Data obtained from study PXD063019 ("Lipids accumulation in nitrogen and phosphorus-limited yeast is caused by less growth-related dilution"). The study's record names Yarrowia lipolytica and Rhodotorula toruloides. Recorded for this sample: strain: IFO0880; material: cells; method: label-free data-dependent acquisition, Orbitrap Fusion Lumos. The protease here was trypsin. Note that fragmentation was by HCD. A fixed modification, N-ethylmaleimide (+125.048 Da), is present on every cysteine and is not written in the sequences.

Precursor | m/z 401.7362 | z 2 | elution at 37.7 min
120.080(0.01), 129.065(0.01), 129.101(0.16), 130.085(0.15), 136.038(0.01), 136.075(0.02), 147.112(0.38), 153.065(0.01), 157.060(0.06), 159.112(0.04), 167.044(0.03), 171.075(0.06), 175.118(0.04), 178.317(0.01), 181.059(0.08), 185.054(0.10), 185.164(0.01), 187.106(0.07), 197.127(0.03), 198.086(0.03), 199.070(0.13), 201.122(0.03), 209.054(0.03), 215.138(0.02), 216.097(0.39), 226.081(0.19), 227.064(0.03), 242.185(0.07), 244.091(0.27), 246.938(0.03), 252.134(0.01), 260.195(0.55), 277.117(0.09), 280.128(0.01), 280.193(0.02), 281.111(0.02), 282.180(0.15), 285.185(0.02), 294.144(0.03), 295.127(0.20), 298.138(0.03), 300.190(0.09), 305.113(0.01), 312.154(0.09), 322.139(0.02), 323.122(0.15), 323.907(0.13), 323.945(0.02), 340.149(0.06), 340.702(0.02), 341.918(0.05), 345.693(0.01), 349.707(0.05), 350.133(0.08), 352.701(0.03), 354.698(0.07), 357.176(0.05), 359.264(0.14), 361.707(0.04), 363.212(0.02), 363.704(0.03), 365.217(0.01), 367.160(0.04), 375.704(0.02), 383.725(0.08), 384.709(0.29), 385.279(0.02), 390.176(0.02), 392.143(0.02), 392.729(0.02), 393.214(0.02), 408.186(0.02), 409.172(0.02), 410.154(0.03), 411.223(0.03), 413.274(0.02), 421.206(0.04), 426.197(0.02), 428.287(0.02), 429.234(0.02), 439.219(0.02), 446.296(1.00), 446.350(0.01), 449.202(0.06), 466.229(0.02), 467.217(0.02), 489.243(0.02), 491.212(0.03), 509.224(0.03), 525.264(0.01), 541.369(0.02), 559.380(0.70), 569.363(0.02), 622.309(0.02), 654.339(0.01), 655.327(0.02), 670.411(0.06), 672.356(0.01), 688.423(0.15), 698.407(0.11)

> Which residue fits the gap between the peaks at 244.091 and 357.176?
A residue mass of 113.084, that of leucine or isoleucine (L/I), matches the observed gap of 113.085.

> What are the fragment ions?
147.112 y1 | 260.195 y2 | 359.264 y3 | 446.296 y4 | 559.380 y5 | 280.193 y5(2+) | 688.423 y6 | 244.091 b2 | 357.176 b3 | 129.101 y1-18 | 130.085 y1-17 | 242.185 y2-18 | 428.287 y4-18 | 215.138 y4-17(2+) | 541.369 y5-18 | 670.411 y6-18 | 226.081 b2-18 | 227.064 b2-17 | 340.149 b3-17 | 426.197 b4-18 | 525.264 b5-18 | 216.097 a2 | 392.729 p-18(2+) | 159.112 int SV-28 | 187.106 int SV | 201.122 int IS | 282.180 int ISV-18 | 300.190 int ISV | 413.274 int ISVL | 429.234 int EISV

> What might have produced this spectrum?
  NEISVLK	99%

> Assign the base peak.
The ion at m/z 446.296 is y4, corresponding to the last 4 residues (SVLK), charge 1+.

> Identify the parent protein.
RHTO0S18e00298g1_1 (RHTO0S_18e00298g, A0A061BES9, Rhodotorula toruloides), residues 54 to 60; it is shared, with other genes numbering 3.